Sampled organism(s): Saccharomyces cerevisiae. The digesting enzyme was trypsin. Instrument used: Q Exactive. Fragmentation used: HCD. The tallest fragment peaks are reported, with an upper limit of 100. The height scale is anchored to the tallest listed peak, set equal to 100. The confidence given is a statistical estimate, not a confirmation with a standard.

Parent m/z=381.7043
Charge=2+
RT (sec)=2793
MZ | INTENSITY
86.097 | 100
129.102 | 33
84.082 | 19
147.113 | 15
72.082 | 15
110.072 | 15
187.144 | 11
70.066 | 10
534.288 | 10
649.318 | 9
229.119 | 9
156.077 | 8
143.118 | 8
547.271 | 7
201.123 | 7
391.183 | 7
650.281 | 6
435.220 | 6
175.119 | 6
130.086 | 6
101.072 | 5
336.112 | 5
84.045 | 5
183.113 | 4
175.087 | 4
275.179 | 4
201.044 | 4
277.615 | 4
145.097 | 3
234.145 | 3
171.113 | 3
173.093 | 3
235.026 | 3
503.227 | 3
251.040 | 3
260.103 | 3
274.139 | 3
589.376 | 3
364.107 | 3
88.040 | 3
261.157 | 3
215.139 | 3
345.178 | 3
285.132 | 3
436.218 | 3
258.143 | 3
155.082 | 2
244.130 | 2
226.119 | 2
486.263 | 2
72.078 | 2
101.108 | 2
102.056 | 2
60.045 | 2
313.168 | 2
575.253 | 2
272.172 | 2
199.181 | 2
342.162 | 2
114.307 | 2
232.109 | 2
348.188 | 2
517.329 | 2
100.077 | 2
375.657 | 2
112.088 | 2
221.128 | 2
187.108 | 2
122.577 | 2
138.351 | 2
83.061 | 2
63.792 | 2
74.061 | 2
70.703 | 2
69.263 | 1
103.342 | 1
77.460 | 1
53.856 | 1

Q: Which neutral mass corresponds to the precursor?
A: Taking the proton mass 1.00728 off the m/z and then multiplying by 2 gives 761.394 Da.

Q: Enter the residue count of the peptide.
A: Number of residues: 7.

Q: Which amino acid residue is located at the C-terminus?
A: Lysine, K.

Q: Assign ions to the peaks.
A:
mz,ion
147.113,y1 +K
261.157,y2 +N
348.188,y3 +S
435.220,y4 +S
534.288,y5 +V
649.318,y6 +D
229.119,b2 +LD
129.102,y1-H2O
130.086,y1-NH3
244.130,y2-NH3
201.123,a2
187.108,internal VS
274.139,internal VSS
60.045,immonium S
72.082,immonium V
84.082,immonium K-NH3
86.097,immonium L/I
88.040,immonium D
101.108,immonium K

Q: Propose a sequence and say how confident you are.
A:
- LDVSSNK (confidence 99%)

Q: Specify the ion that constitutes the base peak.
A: For m/z 86.097, the assignment is immonium L/I: the immonium ion of leucine or isoleucine.

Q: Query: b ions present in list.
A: b2.